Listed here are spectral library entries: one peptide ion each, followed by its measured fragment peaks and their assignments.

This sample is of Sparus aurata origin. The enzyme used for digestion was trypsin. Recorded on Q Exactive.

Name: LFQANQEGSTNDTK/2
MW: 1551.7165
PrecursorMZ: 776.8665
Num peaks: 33
110.498 13
114.675 14
116.508 14
120.081 85 imm(F)
129.102 44 y1-18
147.112 26 y1
160.266 17
172.108 15 internal-QA-28
175.118 14
196.447 19
200.102 19 internal-QA
200.995 14
233.164 47 a2
248.160 37 y2
261.159 40 b2
276.133 29 internal-FQ
282.883 19
298.566 14
389.217 36 b3
436.109 17
465.323 17
562.296 48
578.280 26 y5
695.306 16
712.379 30
712.433 71
722.328 100 y7
851.371 36 y8
962.407 34 y9-17
1093.471 28 y10
1094.484 31 y10+i
1164.512 43 y11
1231.416 19
Certainty: high, 99%

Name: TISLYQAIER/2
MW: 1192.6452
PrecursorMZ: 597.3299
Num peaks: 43
84.045 3 imm(E-18)
86.097 26 imm(L/I)
86.995 3
87.306 4
88.811 3
92.655 14
101.071 8 imm(Q)
110.497 4
130.293 3
136.075 10 imm(Y)
142.122 7
143.117 3
144.322 4
154.318 3
173.128 10 internal-IS-28
175.119 12 y1
179.677 3
187.144 100 a2
196.440 5
201.124 4 internal-IS
215.139 16 b2
220.080 4
237.920 3
262.456 3
282.874 5
284.160 9 b3-18
392.288 3
397.244 6 b4-18
407.320 4
417.244 4 y3
428.258 4
441.994 4
471.849 4
488.281 7 y4
606.128 5
616.338 14 y5
665.318 4
724.992 4
779.403 31 y6
892.483 6 y7
936.477 4
979.518 42 y8
981.537 5
Certainty: high, 99%

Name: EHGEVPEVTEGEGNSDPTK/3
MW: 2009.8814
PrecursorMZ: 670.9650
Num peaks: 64
147.112 16 y1
155.080 5
159.075 5 internal-GE-28
171.112 8 internal-PT-28
175.118 5
183.112 6 internal-VT-18
185.091 6 internal-DP-28
187.070 8 internal-GE
199.107 11 internal-PT
201.122 6 internal-VT
203.102 8 internal-TE-28
213.086 6 internal-DP
213.158 9
215.138 6
219.079 5
227.102 16 internal-PE
231.096 13 internal-TE
233.130 5
235.074 11
248.159 8 y2
249.097 13 b2-18
267.107 17 b2
270.107 5 internal-TEG-18
282.892 6
288.117 6 internal-TEG
324.128 6 b3
325.149 7 b6^2
327.201 9 y3-18
345.211 100 y3
361.025 5
392.213 4
409.206 8
435.161 14 b4-18
439.203 5 b8^2
453.171 19 b4
458.296 4
460.238 6 y4
480.723 7 b9-18^2
524.243 5 a5
534.229 20 b5-18
547.270 7 y5
552.239 61 b5
639.816 5
661.314 8 y6
718.334 41 y7
753.324 7
760.323 10 b7-18
778.333 47 b7
840.340 9
847.374 11 y8
849.403 6 a8
856.332 7
877.401 22 b8
887.383 5
904.396 61 y9
939.405 6
960.444 9 b9-18
1010.442 8
1015.428 5 y10-18
1026.436 8
1033.435 16 y10
1072.452 5
1109.511 6
1134.483 15 y11
Certainty: high, 99%